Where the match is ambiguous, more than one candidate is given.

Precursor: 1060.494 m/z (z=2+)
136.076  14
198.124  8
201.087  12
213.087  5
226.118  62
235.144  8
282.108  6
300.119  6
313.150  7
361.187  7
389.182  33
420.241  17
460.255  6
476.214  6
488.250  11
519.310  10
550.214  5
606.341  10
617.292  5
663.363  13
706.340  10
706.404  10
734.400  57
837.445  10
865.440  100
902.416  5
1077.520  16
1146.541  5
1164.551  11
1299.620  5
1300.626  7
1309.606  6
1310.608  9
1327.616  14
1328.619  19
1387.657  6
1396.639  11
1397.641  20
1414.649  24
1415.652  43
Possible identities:
1. [TMTpro]-DVSGAMPDSYSPQYVEA (near certain, 99%)
Formula: C86[13C]7H139N19[15N]2O33S
Explained intensity: 85%
Backbone bonds with an ion: 10 of 16
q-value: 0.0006
From protein: Valine--tRNA ligase (Vars1, Q9Z1Q9)
Residues: 290-306
Neutral mass: 2118.973 Da
Termini: one end was not made by the enzyme
Fragment matches: 706.340 (y6), 420.241 (b1), 519.310 (b2), 606.341 (b3), 663.363 (b4), 734.400 (b5), 865.440 (b6), 1077.520 (b8), 1164.551 (b9), 1327.616 (b10), 1414.649 (b11), 201.087 (y2-H2O), 1146.541 (b9-H2O), 1309.606 (b10-H2O), 1396.639 (b11-H2O), 706.404 (a5), 837.445 (a6), 1299.620 (a10), 198.124 (int(PQ-CO)), 213.087 (int(PD)), 226.118 (int(PQ)), 282.108 (int(PDS-H2O)), 300.119 (int(PDS)), 313.150 (int(SPQ)), 389.182 (int(PQY)), 476.214 (int(YSPQ)), 488.250 (int(PQYV)), 550.214 (int(PDSYS)), 617.292 (int(PQYVE)), 136.076 (Y immonium), 1300.626 (a10 isotope), 1310.608 (b10-H2O isotope), 1328.619 (b10 isotope)

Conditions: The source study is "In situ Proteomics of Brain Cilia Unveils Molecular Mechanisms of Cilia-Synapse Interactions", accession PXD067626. Sampled organism(s): Mus musculus. The sample: extract: streptavidin-enriched biotinylated proteins; fraction: fraction 2. Digestion protease: trypsin. Method used for fragmentation: HCD.